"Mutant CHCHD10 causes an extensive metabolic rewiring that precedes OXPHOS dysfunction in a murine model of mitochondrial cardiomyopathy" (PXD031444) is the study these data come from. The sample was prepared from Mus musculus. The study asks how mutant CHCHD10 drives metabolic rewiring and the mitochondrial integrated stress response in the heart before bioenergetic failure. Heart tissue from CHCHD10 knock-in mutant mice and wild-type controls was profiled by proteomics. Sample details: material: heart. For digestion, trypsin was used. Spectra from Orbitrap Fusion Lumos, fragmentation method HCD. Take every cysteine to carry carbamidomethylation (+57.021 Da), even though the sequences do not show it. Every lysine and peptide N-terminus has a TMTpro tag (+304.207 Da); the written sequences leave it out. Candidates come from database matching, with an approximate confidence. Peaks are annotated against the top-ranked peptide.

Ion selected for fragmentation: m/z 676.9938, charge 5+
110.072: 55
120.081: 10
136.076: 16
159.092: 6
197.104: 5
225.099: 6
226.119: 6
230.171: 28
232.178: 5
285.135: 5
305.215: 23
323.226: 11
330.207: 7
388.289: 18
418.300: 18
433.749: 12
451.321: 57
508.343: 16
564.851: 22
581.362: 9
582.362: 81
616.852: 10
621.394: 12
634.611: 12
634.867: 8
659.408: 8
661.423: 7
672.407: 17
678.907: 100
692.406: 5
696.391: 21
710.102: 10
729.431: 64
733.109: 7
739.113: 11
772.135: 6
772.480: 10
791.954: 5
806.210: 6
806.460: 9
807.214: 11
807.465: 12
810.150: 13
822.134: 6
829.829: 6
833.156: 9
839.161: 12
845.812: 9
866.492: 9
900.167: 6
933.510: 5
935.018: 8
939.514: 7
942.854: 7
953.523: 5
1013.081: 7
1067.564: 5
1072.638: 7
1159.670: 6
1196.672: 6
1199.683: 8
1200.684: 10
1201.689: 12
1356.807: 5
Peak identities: imm(H) (110.072) | imm(F) (120.081) | imm(Y) (136.076) | int(SH-CO) (197.104) | int(SH) (225.099) | int(HF) (285.135) | cleaved tag (305.215) | b1 (418.300) | y4++ (433.749) | y1 (451.321) | b4++ (564.851) | b2 (581.362) | y2 (582.362) | b5++ (621.394) | int(PEK) (659.408) | int(DKI) (661.423) | b9+++ (672.407) | b6++ (678.907) | b3 (696.391) | b10+++ (710.102) | y3 (729.431) | b11+++ (739.113) | b12+++ (772.135) | b8++ (791.954) | b13+++ (810.150) | b14+++ (839.161) | y4 (866.492) | y5 (953.523) | y12++ (1013.081) | y6 (1067.564) | b6 (1356.807)
Best candidate: LYDKIDPEKLSVNSHFMK 99%
Mods: only the fixed ones | Chemical formula: C130[13C]28H254N28[15N]8O41S | Monoisotopic mass: 3379.9320 Da | Mass error: +0.2 ppm | Matched intensity: 68% | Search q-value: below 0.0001 | From protein: Acyl carrier protein, mitochondrial (Ndufab1, Q9CR21) | Location: 89-106 | Organism: Mus musculus | Neutral mass: 3379.933 Da | Order not shown by the fragments: P7-E8